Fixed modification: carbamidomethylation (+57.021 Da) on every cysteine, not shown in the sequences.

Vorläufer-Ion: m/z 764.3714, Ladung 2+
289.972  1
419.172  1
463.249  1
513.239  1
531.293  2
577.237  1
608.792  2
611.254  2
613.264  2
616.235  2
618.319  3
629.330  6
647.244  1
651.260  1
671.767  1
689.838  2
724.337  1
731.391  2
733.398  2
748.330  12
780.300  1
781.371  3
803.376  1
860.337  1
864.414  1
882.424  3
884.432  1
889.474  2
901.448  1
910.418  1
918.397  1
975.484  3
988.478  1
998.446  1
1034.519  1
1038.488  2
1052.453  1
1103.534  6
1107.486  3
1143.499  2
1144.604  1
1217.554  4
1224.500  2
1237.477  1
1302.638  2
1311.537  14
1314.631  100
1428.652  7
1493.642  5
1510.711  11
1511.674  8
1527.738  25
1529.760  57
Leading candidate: VNPNENELSQIDR - very strong, 99%
Theoretical neutral mass: 1526.7325 Da; Bonds covered: 7 of 12; From protein: Uncharacterized protein (PDIGIT_LOCUS14105, A0A9W4USZ3); Organism: Periconia digitata
Annotated peaks: 531.293 -> y4, 618.319 -> y5, 651.260 -> b6-NH3, 731.391 -> y6, 780.300 -> b7-NH3, 882.424 -> a8, 910.418 -> b8, 1103.534 -> y9, 1107.486 -> b10-H2O, 1217.554 -> y10, 1314.631 -> y11, 1428.652 -> y12, 1527.738 -> parent

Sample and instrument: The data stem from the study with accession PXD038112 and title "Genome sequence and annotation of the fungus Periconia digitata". This sample is of Periconia digitata origin. The sample: strain: Y3 (CNCM I-4278); material: mycelium. The peptides come from proteins digested with trypsin. Instrument: timsTOF Pro.